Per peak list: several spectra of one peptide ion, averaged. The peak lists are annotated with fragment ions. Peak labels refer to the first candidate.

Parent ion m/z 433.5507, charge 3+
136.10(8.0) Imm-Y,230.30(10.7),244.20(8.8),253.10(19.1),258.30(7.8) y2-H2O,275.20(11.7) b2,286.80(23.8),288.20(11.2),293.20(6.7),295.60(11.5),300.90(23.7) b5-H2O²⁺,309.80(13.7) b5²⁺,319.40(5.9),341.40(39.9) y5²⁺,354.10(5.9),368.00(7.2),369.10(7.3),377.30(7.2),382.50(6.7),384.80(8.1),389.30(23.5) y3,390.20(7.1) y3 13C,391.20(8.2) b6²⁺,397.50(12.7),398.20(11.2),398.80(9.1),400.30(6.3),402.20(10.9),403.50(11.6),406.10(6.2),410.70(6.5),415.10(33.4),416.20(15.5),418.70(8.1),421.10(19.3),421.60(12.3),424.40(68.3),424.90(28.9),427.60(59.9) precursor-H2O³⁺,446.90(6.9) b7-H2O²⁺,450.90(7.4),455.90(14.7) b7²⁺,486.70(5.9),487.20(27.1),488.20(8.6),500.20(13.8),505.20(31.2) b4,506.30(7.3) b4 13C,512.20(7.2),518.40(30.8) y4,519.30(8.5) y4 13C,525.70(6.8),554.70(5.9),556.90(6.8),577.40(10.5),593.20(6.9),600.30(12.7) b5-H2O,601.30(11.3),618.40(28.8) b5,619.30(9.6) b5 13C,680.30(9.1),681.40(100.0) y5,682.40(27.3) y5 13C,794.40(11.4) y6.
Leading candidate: HHETLYELEK
Posterior probability: 99%
Chemical formula: C58H87N15O19
Matched intensity: 48%
Bond coverage: 5 of 9
Source protein: DNA topoisomerase 1 (top1, P07799)
Residues: 667-676
Stretches of unproven order: E3-T4, L8-K10

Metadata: Sample: Schizosaccharomyces pombe. Fragmentation: CID. MS2 resolution: low (0.5 m/z tolerance).